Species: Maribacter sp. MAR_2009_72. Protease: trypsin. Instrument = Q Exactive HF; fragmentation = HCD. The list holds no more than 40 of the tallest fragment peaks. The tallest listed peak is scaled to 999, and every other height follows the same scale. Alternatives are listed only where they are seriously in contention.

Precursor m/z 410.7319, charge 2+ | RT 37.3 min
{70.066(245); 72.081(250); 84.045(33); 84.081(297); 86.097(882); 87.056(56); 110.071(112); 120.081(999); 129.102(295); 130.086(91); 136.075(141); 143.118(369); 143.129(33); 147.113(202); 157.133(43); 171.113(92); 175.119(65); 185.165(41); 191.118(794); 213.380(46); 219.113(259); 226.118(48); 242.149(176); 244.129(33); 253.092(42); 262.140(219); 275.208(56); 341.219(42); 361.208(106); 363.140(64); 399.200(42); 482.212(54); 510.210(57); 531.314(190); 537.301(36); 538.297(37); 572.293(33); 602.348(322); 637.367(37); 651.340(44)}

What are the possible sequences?
AFAGLVDK
Confidence: 99%

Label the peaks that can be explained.
m/z 147.113: y1
m/z 262.140: y2
m/z 361.208: y3
m/z 531.314: y5
m/z 602.348: y6
m/z 219.113: b2
m/z 129.102: y1-H2O
m/z 130.086: y1-NH3
m/z 244.129: y2-H2O
m/z 191.118: a2
m/z 143.118: int(GL-CO)
m/z 171.113: int(GL)
m/z 242.149: int(AGL)
m/z 341.219: int(AGLV)
m/z 72.081: Imm-V
m/z 84.081: Imm-K-NH3
m/z 86.097: Imm-L/I
m/z 120.081: Imm-F

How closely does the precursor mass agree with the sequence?
A theoretical m/z of 410.7318 puts the error at +0.2 ppm.